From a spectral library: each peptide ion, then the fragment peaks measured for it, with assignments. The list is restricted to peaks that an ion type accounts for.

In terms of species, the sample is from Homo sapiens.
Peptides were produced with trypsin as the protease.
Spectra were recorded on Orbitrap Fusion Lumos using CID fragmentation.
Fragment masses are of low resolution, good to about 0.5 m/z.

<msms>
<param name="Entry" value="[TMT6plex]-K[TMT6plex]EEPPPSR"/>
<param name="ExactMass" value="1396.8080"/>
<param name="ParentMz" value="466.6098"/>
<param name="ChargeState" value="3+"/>
<mz_values>175.1 294.2 358.8 423.3 456.4 460.8 471.9 520.5 553.4 554.4 603.5 612.2 682.4 688.4 811.4 845.5</mz_values>
<intensity_values>7.0 3.7 27.5 100.0 6.6 30.6 12.8 6.8 57.9 11.8 8.1 28.6 4.7 3.2 2.4 7.1</intensity_values>
<label>"y(1)" "b(1)^2" "b(2)^2" "b(3)^2" "y(4)" "precursor-18^3" "b(4)^2" "b(5)^2" "y(5)" "y(5) 13C" "b(7)-18^2" "b(7)^2" "y(6)" "a(2)" "y(7)" "b(3)"</label>
</msms>
Probability: 99%